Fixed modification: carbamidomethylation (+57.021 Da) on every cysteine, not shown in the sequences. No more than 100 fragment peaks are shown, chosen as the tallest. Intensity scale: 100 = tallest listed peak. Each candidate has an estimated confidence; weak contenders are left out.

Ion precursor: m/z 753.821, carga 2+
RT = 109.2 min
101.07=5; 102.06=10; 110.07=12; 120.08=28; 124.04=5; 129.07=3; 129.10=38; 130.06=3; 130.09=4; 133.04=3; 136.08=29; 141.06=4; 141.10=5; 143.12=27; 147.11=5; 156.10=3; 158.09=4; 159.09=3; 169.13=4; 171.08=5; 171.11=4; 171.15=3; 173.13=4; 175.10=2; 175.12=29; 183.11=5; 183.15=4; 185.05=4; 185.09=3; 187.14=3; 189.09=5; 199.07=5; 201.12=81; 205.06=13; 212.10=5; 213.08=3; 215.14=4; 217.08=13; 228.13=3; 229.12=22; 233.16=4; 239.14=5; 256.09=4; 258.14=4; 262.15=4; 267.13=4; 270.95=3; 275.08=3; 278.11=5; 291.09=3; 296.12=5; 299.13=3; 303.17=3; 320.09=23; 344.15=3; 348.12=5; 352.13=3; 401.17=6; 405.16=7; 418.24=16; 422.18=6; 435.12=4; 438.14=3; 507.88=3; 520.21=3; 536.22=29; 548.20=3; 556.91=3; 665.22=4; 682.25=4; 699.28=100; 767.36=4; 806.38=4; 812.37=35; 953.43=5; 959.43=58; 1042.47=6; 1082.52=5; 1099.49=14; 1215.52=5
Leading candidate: DLDGM(+15.99)FIYNCSR
Match probability: 0.99
Modified residues: oxidation on M5 | Calculated monoisotopic mass: 1505.6279 Da | Cleavages seen: 10 of 11 | Observed mass: 1505.627 Da
Marked peaks: {"y_5": 699.28, "a_2": 201.12, "y_7": 959.43, "y_6": 812.37, "y_1": 175.12, "y_4": 536.22, "Imm-Y": 136.08, "Imm-F": 120.08, "internal DGM(+15.99)": 320.09, "b_2": 229.12, "y_9-CH4SO": 1099.49, "internal GM(+15.99)": 205.06, "y_3-NH3": 405.16, "b_4": 401.17, "y_3": 422.18, "y_8-CH4SO": 1042.47, "internal YN": 278.11, "y_1-NH3": 158.09, "y_2": 262.15, "b_5": 548.20, "internal GM(+15.99)F": 352.13, "internal YNC": 438.14, "internal NC": 275.08, "a_5": 520.21, "Imm-C(cam)": 133.04, "b_3": 344.15}

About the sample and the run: Sampled organism(s): Homo sapiens. Recorded for this sample: strain: primary human umbilical vein endothelial cells (HUVEC); material: cells; extract: nuclear protein fraction; treatment: untreated control; method: Q Exactive, data-dependent label-free. The digestion used trypsin. Peptides were fragmented with HCD.